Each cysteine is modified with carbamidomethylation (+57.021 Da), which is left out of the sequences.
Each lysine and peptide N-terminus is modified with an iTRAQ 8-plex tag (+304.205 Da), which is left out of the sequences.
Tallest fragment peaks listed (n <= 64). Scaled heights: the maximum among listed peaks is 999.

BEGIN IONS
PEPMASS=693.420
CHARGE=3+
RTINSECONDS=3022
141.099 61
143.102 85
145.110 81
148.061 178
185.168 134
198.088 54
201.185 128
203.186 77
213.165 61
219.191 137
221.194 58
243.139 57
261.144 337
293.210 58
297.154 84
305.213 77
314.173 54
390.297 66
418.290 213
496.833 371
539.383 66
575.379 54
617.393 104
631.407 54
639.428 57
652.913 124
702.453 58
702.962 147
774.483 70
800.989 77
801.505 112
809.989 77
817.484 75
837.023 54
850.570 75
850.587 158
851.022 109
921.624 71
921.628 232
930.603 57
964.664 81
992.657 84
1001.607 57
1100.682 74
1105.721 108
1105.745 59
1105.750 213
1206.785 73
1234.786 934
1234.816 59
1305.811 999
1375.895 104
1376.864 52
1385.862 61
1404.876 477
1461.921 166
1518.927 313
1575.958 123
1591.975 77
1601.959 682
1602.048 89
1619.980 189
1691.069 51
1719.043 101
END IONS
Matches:
  IKAALEAVGGTVVLE: firm, 99%
Mods: only the fixed ones; Molecular formula: C80[13C]14H164N22[15N]2O27; Calculated monoisotopic mass: 2077.2608 Da; Explained intensity: 68%; Protein: Large ribosomal subunit protein bL12m (Mrpl12, Q9DB15); Location: 187-201; Species: Mus musculus; Observed mass: 2077.238 Da; Stretches of unproven order: none
Assignments: b7 1305.811, b6 1234.786, b11-H2O 1601.959, b8 1404.876, b4 2+ 496.833, y2 261.144, b10 1518.927, b3 921.628, b1 418.290, b5 1105.750, b11 1619.980, y1 148.061, b9 1461.921, b2 850.587, b8 2+ 702.962, b11-H2O 2+ 801.505, b12-H2O 2+ 851.022, b12 1719.043, b4 992.657, a4 964.664, a11 1591.975, a6 1206.785, a1 390.297, y2-H2O 243.139, int KAA 575.379

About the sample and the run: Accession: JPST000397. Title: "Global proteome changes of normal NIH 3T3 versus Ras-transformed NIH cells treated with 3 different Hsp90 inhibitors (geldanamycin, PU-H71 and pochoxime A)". The specimen is from Mus musculus. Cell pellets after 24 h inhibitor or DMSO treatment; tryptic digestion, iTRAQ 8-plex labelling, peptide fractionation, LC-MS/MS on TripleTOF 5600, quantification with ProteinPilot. Sample conditions: material: cultured fibroblast cells; time: 24 h treatment; medium: DMEM with 10% fetal bovine serum; mixed in run: normal NIH-3T3 and Ras-transformed NIH-3T3 cells treated with vehicle (DMSO), geldanamycin, PU-H71 or pochoxime A. The protein sample was treated with trypsin for digestion. What were the spectra measured on? TripleTOF 5600.